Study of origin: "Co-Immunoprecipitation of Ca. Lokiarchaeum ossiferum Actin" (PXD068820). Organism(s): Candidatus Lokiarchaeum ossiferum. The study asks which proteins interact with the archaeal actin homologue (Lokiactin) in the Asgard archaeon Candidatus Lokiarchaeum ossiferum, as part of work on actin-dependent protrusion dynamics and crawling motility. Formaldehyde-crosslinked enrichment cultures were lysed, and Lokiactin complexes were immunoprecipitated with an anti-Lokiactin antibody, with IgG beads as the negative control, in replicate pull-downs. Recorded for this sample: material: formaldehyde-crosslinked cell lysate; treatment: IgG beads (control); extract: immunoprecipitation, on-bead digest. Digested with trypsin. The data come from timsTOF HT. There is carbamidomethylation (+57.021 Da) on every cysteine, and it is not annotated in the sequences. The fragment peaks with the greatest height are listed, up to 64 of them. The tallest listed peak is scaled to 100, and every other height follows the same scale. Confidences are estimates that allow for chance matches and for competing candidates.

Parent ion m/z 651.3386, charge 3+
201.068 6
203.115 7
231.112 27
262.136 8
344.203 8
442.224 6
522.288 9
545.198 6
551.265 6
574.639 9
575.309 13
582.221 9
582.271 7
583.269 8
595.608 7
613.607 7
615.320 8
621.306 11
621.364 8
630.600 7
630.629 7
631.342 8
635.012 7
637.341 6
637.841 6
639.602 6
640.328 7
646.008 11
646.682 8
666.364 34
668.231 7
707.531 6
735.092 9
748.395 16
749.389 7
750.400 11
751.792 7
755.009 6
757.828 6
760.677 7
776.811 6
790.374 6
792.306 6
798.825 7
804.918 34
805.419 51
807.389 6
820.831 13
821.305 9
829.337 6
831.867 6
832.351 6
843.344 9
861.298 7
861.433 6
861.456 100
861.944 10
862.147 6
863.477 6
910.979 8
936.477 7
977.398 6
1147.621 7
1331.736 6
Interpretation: MVLNYGKPLADEVLFDK (prob. 0.99)
Elemental formula: C90H142N20O26S | Calculated monoisotopic mass: 1951.0125 Da | Precursor mass error: -9.5 ppm | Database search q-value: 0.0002 | Protein's organism: Candidatus Lokiarchaeum | Order not fixed by the main ion series: N4-Y5, K7-L9, A10-D11, L14-F15, D16-K17
Fragment annotation:
y2	262.136
y4	522.288
y5	621.364
y6	750.400
y8	936.477
y11 2+	637.841
y12	1331.736
y12 2+	666.364
y14 2+	804.918
y15 2+	861.456
y15 3+	574.639
y16 2+	910.979
b2	231.112
b3	344.203
b5	621.306
y14 2+ iso1	805.419